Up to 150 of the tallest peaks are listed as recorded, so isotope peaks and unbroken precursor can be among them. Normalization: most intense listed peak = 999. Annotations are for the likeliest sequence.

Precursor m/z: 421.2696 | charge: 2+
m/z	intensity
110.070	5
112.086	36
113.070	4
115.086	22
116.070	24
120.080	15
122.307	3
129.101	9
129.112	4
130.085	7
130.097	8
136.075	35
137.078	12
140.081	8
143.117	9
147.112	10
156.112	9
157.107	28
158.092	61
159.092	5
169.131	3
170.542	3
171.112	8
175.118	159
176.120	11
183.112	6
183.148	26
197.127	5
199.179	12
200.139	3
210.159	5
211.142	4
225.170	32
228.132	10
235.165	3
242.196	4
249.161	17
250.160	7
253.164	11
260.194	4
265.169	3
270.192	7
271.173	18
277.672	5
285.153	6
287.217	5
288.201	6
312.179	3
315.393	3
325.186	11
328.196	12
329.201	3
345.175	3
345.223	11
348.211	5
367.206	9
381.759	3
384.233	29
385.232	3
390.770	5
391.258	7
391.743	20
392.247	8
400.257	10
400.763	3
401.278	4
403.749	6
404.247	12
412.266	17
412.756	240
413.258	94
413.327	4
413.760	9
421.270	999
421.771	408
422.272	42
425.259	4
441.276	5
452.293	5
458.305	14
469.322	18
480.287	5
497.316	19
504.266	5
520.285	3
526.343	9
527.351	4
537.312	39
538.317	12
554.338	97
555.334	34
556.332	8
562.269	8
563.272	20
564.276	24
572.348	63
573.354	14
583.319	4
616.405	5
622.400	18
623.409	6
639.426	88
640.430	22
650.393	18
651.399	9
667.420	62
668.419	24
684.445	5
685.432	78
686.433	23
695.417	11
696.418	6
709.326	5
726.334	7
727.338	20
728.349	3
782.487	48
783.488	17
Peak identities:
| m/z | ion |
|---|---|
| 421.27 | prec++ |
| 421.77 | prec++ 13C |
| 412.76 | prec-NH3++ |
| 175.12 | y1+ |
| 554.34 | b5+ |
| 413.26 | prec-NH3++ 13C |
| 639.43 | a6+ |
| 685.43 | y6+ |
| 572.35 | y5+ |
| 667.42 | b6+ |
| 158.09 | y1-NH3+ |
| 422.27 | prec++ 13C2 |
| 537.31 | b5-NH3+ |
| 112.09 | imm R-NH3 |
| 384.23 | b3+ |
| 157.11 | y1-H2O+ |
| 668.42 | b6+ 13C |
| 686.43 | y6+ 13C |
| 640.43 | a6+ 13C |
| 497.32 | b4+ |
| 469.32 | a4+ |
| 650.39 | b6-NH3+ |
| 271.17 | y2-NH3+ |
| 249.16 | b4++ |
| 412.27 | prec-H2O++ |
| 573.35 | y5+ 13C |
| 458.31 | y4+ |
| 328.20 | y3-NH3+ |
| 538.32 | b5-NH3+ 13C |
| 253.16 | b2-NH3+ |
| 345.22 | y3+ |
| 176.12 | y1+ 13C |
| 228.13 | internal-IN |
| 143.12 | internal-LG-CO |
| 413.76 | prec-NH3++ 13C2 |
| 526.34 | a5+ |
| 651.40 | b6-NH3+ 13C |
| 367.21 | b3-NH3+ |
| 171.11 | internal-LG |
| 270.19 | b2+ |
| 288.20 | y2+ |
| 285.15 | internal-NLG |
| 480.29 | b4-NH3+ |
| 441.28 | y4-NH3+ |
| 277.67 | b5++ |
| 242.20 | a2+ |
| 129.11 | a1+ |
| 527.35 | a5+ 13C |
| 329.20 | y3-NH3+ 13C |
| 200.14 | internal-IN-CO |
Likeliest peptide: RINLGLR (confidence 0.98)
PTMs: none
Formula: C36H68N14O9
Calculated monoisotopic mass: 840.5294 Da
Precursor mass error: -5.6 ppm
Precursor neutral mass: 840.525 Da

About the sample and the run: Proteins were subjected to digestion with trypsin. Precursors were fragmented using HCD; instrument: Orbitrap Exploris 480.